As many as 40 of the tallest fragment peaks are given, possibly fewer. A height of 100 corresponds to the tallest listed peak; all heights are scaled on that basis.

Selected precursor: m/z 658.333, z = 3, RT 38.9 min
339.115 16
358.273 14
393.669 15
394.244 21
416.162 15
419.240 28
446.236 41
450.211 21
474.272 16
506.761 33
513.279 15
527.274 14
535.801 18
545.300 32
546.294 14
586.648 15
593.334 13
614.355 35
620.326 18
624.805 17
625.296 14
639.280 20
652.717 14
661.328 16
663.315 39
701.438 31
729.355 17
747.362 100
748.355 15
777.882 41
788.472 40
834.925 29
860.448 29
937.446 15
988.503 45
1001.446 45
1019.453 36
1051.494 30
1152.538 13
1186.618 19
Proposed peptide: (cam)-ARVEVERDNLAEDIMR (prob. 0.20); or ARVE(cam)VERDNLAEDIMR (prob. 0.10)
Interpreted peaks, assuming the first:
339.115 16 ?
358.273 14 ?
393.669 15 ?
394.244 21 ?
416.162 15 ?
419.240 28 y3+
446.236 41 ?
450.211 21 ?
474.272 16 ?
506.761 33 b8++
513.279 15 b4+
527.274 14 ?
535.801 18 ?
545.300 32 ?
546.294 14 ?
586.648 15 ?
593.334 13 ?
614.355 35 ?
620.326 18 b10++
624.805 17 ?
625.296 14 ?
639.280 20 ?
652.717 14 ?
661.328 16 ?
663.315 39 y5+
701.438 31 ?
729.355 17 ?
747.362 100 ?
748.355 15 ?
777.882 41 b13++
788.472 40 ?
834.925 29 ?
860.448 29 ?
937.446 15 ?
988.503 45 ?
1001.446 45 ?
1019.453 36 ?
1051.494 30 ?
1152.538 13 ?
1186.618 19 ?

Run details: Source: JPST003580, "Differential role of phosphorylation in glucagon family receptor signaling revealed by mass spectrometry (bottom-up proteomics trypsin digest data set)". The sample analysed here came from Homo sapiens. Experimental condition: strain: FreeStyle 293-F; material: cells; treatment: vehicle (DMSO); time: 10 min. The sample was digested using trypsin.